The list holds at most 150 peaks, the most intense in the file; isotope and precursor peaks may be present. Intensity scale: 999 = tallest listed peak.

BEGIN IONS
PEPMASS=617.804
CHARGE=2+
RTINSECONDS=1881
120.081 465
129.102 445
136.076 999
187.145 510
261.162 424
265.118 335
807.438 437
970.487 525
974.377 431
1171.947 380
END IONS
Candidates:
- YTYADLDVFK (tentative, 60%)
Neutral mass: 1233.593 Da
Marked peaks: y7 at 807.438 | y8 +Y at 970.487 | b2 +YT at 265.118 | y1-H2O at 129.102 | immonium F at 120.081 | immonium Y at 136.076

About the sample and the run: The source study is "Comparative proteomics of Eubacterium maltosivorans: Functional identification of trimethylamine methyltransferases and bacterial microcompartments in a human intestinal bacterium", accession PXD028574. The sample analysed here came from Eubacterium maltosivorans. Cleaved with trypsin. Run on Orbitrap Exploris 480, fragmented with HCD.